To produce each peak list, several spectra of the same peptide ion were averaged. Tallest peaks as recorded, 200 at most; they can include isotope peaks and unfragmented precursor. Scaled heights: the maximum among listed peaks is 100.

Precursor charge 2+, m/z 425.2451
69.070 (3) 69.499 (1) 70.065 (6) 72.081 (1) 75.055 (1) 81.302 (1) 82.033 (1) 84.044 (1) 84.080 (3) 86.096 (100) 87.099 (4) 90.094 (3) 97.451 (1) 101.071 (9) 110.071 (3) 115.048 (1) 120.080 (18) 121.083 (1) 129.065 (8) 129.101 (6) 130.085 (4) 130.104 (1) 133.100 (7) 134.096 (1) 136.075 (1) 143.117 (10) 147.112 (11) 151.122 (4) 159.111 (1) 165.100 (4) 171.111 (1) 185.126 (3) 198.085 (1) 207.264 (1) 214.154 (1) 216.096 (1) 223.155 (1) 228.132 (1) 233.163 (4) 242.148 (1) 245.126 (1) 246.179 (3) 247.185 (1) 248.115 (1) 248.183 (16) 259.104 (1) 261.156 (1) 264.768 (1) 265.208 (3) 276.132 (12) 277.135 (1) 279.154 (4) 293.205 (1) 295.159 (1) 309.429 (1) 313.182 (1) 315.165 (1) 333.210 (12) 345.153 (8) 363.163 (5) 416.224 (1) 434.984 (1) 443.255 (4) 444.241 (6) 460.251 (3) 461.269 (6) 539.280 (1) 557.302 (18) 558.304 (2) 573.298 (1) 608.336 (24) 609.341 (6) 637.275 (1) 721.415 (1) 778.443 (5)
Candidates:
1. QLFQSVK: 99%
PTMs: none
Calculated monoisotopic mass: 848.4756 Da
Share of listed intensity explained: 68%
Species: Mus musculus
Residues whose order the peaks leave open: none
Peak assignments:
| m/z | ion |
|---|---|
| 147.11 | y1 |
| 246.18 | y2 |
| 333.21 | y3 |
| 461.27 | y4 |
| 608.34 | y5 |
| 721.42 | y6 |
| 242.15 | b2 |
| 129.10 | y1-H2O |
| 130.09 | y1-NH3 |
| 443.26 | y4-H2O |
| 444.24 | y4-NH3 |
| 101.07 | a1 |
| 214.15 | a2 |
| 198.09 | int QS-H2O |
| 216.10 | int QS |
| 233.16 | int LF-CO |
| 261.16 | int LF |
| 276.13 | int FQ |
| 315.17 | int QSV |
| 345.15 | int FQS-H2O |
| 363.16 | int FQS |
| 72.08 | immonium V |
| 84.04 | immonium Q-NH3 |
| 84.08 | immonium K-NH3 |
| 86.10 | immonium L/I |
| 120.08 | immonium F |
| 87.10 | immonium L/I isotope |
| 121.08 | immonium F isotope |
| 130.10 | y1-H2O isotope |
| 247.19 | y2 isotope |
| 277.14 | int FQ isotope |
| 609.34 | y5 isotope |

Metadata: The sample under study is from Mus musculus. Fragmentation mode: HCD.